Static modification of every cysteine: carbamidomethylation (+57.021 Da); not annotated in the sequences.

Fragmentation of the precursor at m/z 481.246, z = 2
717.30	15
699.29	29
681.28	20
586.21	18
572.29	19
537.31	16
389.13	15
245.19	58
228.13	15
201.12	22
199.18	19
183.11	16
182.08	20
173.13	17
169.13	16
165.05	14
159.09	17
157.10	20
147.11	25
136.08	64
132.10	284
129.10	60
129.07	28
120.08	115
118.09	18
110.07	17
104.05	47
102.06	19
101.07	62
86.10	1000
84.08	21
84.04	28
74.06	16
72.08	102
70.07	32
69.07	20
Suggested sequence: GAGTDDSLLI 0.50; none of these 0.50
Neutral mass: 960.477 Da
Explained peaks: 74.06 imm(T) | 86.10 imm(L/I) | 101.07 a2+ | 129.07 b2+ | 132.10 y1+ | 173.13 int(SL-CO) | 183.11 int(SL-H2O) | 201.12 int(SL) | 245.19 y2+ | 389.13 int(GTDD) | 586.21 b7-H2O+ | 699.29 b8-H2O+ | 717.30 b8+

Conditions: Source species: Nematostella vectensis. Proteolysis was carried out with trypsin. The instrument used was Q Exactive. Fragments with a clear isotope pattern were recalculated as singly charged ions.